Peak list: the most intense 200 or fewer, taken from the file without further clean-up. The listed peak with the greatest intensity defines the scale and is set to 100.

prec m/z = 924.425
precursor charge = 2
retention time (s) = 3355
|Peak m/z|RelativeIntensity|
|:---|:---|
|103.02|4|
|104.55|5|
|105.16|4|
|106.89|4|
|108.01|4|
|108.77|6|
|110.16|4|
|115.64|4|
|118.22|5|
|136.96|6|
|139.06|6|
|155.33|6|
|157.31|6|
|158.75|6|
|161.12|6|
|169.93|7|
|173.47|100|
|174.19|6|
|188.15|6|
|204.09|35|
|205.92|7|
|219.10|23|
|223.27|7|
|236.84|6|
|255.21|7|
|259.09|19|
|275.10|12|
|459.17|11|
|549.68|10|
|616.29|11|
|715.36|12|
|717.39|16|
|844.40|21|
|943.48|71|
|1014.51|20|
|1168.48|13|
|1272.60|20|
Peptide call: GSEDKVVEVAEEEEVAE
Confidence: very likely
Share of listed intensity explained: 37%
Cleavages seen: 7 of 16
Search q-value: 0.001
Source protein: Amyloid-beta precursor protein (APP, P05067)
Location: 220-236
Peak identities:
- 943.48: b9
- 219.10: y2
- 844.40: b8
- 1272.60: b12
- 1014.51: b10
- 715.36: b7
- 616.29: b6
- 459.17: int AEEE

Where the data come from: This one is from Homo sapiens. The sample: material: B lymphoblastoid cells (EBV-transformed), HLA-DQ8 immunopurified peptides; extract: anti-HLA-DQ immunoaffinity, acid elution. The peptides were not produced by a protease digestion step. Spectra from Orbitrap Fusion.